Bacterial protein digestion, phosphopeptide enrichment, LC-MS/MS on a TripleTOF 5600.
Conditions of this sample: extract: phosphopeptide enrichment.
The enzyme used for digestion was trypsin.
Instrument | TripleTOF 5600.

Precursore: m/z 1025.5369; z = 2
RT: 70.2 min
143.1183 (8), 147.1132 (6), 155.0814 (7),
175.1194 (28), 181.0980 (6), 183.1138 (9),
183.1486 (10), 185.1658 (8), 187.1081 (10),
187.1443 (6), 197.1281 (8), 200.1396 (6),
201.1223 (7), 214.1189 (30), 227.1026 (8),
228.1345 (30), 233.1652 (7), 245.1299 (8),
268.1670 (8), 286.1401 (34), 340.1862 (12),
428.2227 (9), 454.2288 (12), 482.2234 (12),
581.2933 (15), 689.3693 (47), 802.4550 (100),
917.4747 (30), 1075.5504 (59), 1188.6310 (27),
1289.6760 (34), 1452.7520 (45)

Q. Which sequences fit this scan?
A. LGDVNVYTISADLPFAQAR, confident, 99%

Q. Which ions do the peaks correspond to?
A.
- y7, 802.46
- y10, 1075.55
- y6, 689.37
- y13, 1452.75
- y12, 1289.68
- b3, 286.14
- y8, 917.47
- internal-VN, 214.12
- y1, 175.12
- y11, 1188.63
- b6-NH3, 581.29
- b5-NH3, 482.22
- internal-IS-H2O, 183.11
- y4-NH3, 428.22
- internal-PF, 245.13
- a2, 143.12
- internal-IS, 201.12

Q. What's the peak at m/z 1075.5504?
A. The peak at m/z 1075.5504 belongs to y10, i.e. the last 10 residues (SADLPFAQAR), charge 1+.

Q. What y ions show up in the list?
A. y1, y6, y7, y8, y10, y11, y12 and y13.

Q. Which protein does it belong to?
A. Thiol peroxidase (tpx, P80864), residues 74 to 92.

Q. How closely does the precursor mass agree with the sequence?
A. The calculated m/z comes out at 1025.5338, for an error of +3.0 ppm.